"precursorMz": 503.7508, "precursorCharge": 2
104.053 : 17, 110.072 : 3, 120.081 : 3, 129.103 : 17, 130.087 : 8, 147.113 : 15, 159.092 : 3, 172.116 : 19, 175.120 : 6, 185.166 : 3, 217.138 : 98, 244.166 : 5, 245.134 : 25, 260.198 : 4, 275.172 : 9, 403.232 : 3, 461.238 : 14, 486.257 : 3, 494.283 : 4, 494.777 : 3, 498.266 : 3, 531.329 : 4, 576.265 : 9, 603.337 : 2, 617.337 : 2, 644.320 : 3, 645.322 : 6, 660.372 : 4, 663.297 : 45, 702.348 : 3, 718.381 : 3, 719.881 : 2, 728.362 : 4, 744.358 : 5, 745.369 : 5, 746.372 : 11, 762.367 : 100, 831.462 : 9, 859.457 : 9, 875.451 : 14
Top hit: MIVSDGEGAK (prob. 99%)
Mods: none; Molecular formula: C41H71N11O16S; Precursor error: +6.9 ppm; Explained intensity: 75%; Cleavages seen: 7 of 9; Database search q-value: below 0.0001; From protein: Glutamate N-acetyltransferase (argJ, P62065); Organism: Methanococcus maripaludis; Measured neutral mass: 1005.487 Da
Labelled peaks: 104.053 = Imm-M, 129.103 = y1-18, 130.087 = y1-17, 147.113 = y1, 217.138 = a2, 245.134 = b2, 275.172 = y3, 461.238 = y5, 576.265 = y6, 663.297 = y7, 744.358 = y8-18, 762.367 = y8, 875.451 = y9

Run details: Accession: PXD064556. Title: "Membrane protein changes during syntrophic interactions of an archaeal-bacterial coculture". The study's record names Nitratidesulfovibrio vulgaris str. Hildenborough and Methanococcus maripaludis S2. Experimental condition: material: whole cells; medium: CCMA medium, anaerobic, 37 °C; time: stationary phase. Proteins were proteolysed with trypsin. The instrument was Orbitrap Exploris 480, and the fragmentation method was HCD.